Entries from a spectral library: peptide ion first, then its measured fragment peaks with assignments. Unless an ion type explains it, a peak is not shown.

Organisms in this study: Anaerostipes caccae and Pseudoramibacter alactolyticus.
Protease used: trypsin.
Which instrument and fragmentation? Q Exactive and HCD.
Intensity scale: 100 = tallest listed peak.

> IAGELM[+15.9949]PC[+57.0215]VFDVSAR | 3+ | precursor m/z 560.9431
peak 120.081 / 37 <immonium F>
peak 157.134 / 21 <a2>
peak 175.119 / 16 <y1>
peak 185.129 / 21 <b2>
peak 187.071 / 8 <int(GE)>
peak 243.134 / 5 <int(EL)>
peak 258.110 / 8 <int(AGE)>
peak 261.127 / 9 <int(LM[+15.9949])>
peak 263.103 / 6 <int(FD)>
peak 300.155 / 19 <int(GEL)>
peak 316.161 / 17 <y3-NH3>
peak 333.189 / 21 <y3>
peak 343.198 / 8 <a4>
peak 357.159 / 8 <int(PC[+57.0215]V)>
peak 371.192 / 23 <b4>
peak 432.256 / 62 <y4>
peak 447.190 / 10 <int(GELM[+15.9949])>
peak 484.278 / 15 <b5>
peak 525.756 / 25 <y9++>
peak 547.284 / 53 <y5>
peak 567.317 / 16 <b6-CH4SO>
peak 603.321 / 7 <a6>
peak 631.312 / 35 <b6>
peak 694.352 / 100 <y6>
peak 793.422 / 47 <y7>
peak 953.453 / 17 <y8>
peak 1050.504 / 81 <y9>
Probability correct: 99%